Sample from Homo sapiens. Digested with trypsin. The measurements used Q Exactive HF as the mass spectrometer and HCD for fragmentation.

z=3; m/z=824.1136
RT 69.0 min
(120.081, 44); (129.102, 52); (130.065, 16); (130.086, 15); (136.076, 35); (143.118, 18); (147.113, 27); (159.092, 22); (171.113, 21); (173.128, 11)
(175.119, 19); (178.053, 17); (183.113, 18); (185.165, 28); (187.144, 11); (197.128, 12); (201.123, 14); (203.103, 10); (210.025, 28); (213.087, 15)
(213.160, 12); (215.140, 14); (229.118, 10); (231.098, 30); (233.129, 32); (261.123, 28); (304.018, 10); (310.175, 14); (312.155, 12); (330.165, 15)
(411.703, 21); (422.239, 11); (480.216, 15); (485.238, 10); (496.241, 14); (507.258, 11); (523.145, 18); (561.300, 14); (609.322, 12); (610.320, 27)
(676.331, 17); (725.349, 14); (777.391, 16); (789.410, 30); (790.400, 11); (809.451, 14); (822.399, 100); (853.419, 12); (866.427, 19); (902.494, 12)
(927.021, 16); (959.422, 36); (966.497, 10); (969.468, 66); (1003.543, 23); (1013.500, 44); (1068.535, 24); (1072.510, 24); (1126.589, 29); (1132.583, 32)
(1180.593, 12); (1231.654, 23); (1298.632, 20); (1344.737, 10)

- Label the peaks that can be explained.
  143.118 → a(2)
171.113 → b(2)
175.119 → y(1)
312.155 → internal-VET-H2O
330.165 → internal-VET
507.258 → b(11)(2+)
561.300 → y(4)
676.331 → y(5)
789.410 → y(6)
902.494 → y(7)
927.021 → y(17)(2+)
1003.543 → y(8)
1013.500 → b(11)
1126.589 → b(12)
1132.583 → y(9)
1231.654 → y(10)
1344.737 → y(11)

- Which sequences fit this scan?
  VAESCKPGAGLLLVETLLDEEKR
Probability: 99%